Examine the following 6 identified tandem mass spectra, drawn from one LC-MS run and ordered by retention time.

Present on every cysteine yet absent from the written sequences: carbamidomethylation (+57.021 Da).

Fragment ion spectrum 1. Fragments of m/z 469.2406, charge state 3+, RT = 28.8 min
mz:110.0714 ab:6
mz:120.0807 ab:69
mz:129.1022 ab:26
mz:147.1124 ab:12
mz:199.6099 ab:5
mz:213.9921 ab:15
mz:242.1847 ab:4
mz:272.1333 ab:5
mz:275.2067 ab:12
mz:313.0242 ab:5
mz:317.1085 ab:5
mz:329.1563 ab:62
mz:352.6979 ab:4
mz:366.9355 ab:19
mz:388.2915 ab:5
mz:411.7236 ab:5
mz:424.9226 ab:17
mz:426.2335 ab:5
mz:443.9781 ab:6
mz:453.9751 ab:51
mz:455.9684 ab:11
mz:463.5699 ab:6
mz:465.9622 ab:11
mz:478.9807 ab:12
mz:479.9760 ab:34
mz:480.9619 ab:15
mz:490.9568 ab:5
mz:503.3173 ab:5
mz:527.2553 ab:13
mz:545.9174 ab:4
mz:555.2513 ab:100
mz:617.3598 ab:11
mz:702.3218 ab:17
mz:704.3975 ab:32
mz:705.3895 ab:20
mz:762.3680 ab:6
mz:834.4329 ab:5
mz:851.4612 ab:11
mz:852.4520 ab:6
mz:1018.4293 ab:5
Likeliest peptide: RN(+0.98)GPEFSNDIKK [0.99]
Calculated monoisotopic mass: 1404.6997 Da | Order taken from the database: R1-N2, P4-E5
Matched peaks: Imm-F = 120.0807 | y1-H2O = 129.1022 | y1 = 147.1124 | int(IK) = 242.1847 | b2 = 272.1333 | y2 = 275.2067 | int(SND) = 317.1085 | b3 = 329.1563 | y6++ = 352.6979 | y3 = 388.2915 | y7++ = 426.2335 | y4 = 503.3173 | a5 = 527.2553 | b5 = 555.2513 | y5 = 617.3598 | b6 = 702.3218 | y6 = 704.3975 | y7-NH3 = 834.4329 | y7 = 851.4612 | b9 = 1018.4293

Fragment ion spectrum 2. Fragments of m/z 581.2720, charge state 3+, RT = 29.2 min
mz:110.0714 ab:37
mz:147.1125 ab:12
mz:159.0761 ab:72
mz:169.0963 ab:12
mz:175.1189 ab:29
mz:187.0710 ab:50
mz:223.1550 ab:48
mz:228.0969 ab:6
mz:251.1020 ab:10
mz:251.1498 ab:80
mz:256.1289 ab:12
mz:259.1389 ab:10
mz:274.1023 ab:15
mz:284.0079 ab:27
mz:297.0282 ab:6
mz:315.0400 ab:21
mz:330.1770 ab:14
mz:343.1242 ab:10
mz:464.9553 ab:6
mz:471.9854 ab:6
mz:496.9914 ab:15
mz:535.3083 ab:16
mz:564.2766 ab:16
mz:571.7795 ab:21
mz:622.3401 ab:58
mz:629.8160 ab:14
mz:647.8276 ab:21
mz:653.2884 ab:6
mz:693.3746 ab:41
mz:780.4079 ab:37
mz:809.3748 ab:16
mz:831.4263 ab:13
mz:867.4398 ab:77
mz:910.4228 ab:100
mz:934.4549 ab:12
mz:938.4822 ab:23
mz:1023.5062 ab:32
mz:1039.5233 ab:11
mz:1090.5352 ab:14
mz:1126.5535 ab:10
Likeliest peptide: DASSSPASTASSASSTSLK [0.99]
Calculated monoisotopic mass: 1740.8014 Da | Order taken from the database: D1-A2, P6-A7, S15-L18
Matched peaks: y1 = 147.1125 | a2 = 159.0761 | int(PA) = 169.0963 | b2 = 187.0710 | int(SPA) = 256.1289 | b3 = 274.1023 | b4-H2O = 343.1242 | y5 = 535.3083 | y6 = 622.3401 | y14++ = 647.8276 | y7 = 693.3746 | y8 = 780.4079 | y9 = 867.4398 | y10 = 938.4822 | y11 = 1039.5233 | y12 = 1126.5535

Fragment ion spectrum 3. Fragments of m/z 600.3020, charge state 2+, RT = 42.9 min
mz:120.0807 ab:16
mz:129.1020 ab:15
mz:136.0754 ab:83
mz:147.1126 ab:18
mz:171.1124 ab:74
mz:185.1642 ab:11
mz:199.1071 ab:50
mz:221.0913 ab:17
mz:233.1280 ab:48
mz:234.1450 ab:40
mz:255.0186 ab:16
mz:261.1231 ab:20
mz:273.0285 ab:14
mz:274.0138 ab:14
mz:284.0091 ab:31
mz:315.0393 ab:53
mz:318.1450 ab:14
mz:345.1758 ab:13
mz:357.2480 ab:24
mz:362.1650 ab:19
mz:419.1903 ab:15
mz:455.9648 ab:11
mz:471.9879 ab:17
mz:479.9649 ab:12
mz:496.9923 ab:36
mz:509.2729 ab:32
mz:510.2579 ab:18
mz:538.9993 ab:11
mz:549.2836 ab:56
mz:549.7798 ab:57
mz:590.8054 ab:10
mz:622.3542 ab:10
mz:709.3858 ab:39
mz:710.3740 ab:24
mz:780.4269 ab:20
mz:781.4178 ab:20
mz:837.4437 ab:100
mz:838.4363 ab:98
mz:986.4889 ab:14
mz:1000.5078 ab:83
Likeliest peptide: TPYGASIFQSK selected as M+1 [0.90]
Calculated monoisotopic mass: 1197.6030 Da | Order taken from the database: F8-Q9
Matched peaks: Imm-F = 120.0807 | y1-H2O = 129.1020 | Imm-Y = 136.0754 | y1 = 147.1126 | a2 = 171.1124 | b2 = 199.1071 | int(YG) = 221.0913 | int(PY-CO) = 233.1280 | y2 = 234.1450 | int(PY) = 261.1231 | int(PYG) = 318.1450 | y3-NH3 = 345.1758 | b4 = 419.1903 | y4 = 509.2729 | y10++ = 549.2836 | parent-H2O++ = 590.8054 | y5 = 622.3542 | y6 = 709.3858 | y7 = 780.4269 | y8 = 837.4437 | y9 = 1000.5078

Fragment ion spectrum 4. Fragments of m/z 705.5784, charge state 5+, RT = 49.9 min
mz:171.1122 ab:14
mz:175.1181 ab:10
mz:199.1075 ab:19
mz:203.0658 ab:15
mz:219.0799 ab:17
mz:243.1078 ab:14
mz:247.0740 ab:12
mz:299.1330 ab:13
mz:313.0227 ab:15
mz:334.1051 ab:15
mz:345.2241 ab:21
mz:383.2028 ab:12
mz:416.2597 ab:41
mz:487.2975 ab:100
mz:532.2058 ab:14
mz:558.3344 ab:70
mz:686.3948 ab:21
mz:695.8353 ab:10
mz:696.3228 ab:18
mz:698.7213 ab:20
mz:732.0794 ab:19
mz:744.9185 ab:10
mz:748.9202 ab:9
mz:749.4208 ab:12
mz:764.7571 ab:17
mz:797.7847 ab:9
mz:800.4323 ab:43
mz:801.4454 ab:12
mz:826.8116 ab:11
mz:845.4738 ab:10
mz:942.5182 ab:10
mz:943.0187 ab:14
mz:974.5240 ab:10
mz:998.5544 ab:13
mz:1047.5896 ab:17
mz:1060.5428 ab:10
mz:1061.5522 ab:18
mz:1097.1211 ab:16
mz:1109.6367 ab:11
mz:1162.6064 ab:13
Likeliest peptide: SDMPTPGTSATPGLRPGLGKPPAIDPLVNQAAAGLR [0.90]
Calculated monoisotopic mass: 3522.8617 Da | Order taken from the database: S1-D2, P4-T5, P6-T11, P12-D25, P26-V28, G34-L35
Matched peaks: int(GL) = 171.1122 | y1 = 175.1181 | int(PT) = 199.1075 | b2 = 203.0658 | int(DM-CO) = 219.0799 | int(NQ) = 243.1078 | int(DM) = 247.0740 | b3 = 334.1051 | y3 = 345.2241 | y4 = 416.2597 | y5 = 487.2975 | b5 = 532.2058 | y6 = 558.3344 | y7 = 686.3948 | y8 = 800.4323 | y25+++ = 826.8116 | b33+++ = 1060.5428 | y22-H2O++ = 1097.1211 | y11 = 1109.6367

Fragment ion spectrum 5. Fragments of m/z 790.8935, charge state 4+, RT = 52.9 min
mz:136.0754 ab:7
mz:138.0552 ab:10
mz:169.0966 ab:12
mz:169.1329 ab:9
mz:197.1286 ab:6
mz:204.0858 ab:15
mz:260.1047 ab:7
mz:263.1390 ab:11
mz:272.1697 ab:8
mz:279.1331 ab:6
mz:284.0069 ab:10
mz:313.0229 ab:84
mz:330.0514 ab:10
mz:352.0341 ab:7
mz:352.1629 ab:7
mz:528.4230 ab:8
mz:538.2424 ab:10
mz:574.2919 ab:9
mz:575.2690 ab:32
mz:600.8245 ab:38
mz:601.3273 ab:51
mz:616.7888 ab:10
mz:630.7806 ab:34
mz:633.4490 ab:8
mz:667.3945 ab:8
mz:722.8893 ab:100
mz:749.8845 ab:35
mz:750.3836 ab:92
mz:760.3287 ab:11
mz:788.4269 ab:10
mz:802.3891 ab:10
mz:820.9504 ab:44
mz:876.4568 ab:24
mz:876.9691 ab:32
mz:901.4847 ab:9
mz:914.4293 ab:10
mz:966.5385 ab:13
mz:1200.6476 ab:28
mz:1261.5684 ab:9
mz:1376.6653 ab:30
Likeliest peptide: PAYSFHVSADGQMQPVPFPHDALAGPGIPR selected as M+1 [0.90]
Calculated monoisotopic mass: 3158.5396 Da | Order taken from the database: P1-A2, Y3-H6, S8-D10, G11-Q12, M13-Q14, P15-V16, P17-F18, P19-H20, D21-L23, A24-I28, P29-R30
Matched peaks: Imm-Y = 136.0754 | b2 = 169.0966 | int(PV-CO) = 169.1329 | int(PV) = 197.1286 | int(QM) = 260.1047 | y2 = 272.1697 | b6++ = 352.1629 | b10++ = 538.2424 | y12++ = 600.8245 | y12++ iso1 = 601.3273 | b12++ = 630.7806 | y7 = 667.3945 | y14++ = 722.8893 | b14++ = 760.3287 | b7 = 802.3891 | y16++ = 820.9504 | y17-NH3++ = 876.4568 | y10 = 966.5385 | y12 = 1200.6476

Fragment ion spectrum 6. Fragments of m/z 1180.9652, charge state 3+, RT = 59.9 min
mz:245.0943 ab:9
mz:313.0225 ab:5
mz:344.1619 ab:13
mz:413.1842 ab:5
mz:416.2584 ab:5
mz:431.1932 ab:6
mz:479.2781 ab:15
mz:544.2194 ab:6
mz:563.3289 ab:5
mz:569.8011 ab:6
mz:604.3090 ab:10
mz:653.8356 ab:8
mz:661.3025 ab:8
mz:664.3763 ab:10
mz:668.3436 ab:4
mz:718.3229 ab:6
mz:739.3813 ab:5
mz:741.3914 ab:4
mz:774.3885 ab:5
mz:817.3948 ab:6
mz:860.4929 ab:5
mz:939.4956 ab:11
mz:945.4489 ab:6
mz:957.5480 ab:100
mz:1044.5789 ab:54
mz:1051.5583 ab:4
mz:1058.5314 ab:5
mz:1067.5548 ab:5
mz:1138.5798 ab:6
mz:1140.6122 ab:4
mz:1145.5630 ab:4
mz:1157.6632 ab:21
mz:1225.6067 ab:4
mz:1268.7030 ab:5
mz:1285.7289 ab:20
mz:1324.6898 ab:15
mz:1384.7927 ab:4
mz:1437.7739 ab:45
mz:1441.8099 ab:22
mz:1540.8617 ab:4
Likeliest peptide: M(+15.99)QPVTIASLQASVLPMVSMVGVQLSPPVTFQLR [0.85]
Calculated monoisotopic mass: 3539.8918 Da | Order taken from the database: M1-M19, P27-V28, Q31-R33
Matched peaks: y3 = 416.2584 | y8++ = 479.2781 | y4 = 563.3289 | y5 = 664.3763 | b6-H2O = 668.3436 | b7-H2O = 739.3813 | y7 = 860.4929 | b9-H2O = 939.4956 | y8 = 957.5480 | y9 = 1044.5789 | b10-H2O = 1067.5548 | b11-H2O = 1138.5798 | y10 = 1157.6632 | b12-H2O = 1225.6067 | y11-NH3 = 1268.7030 | y11 = 1285.7289 | b13-H2O = 1324.6898 | y12 = 1384.7927 | b14-H2O = 1437.7739 | y13 = 1441.8099 | y14 = 1540.8617

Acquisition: Sampled organism(s): Homo sapiens. The sample was digested using trypsin. Precursor fragmentation: HCD.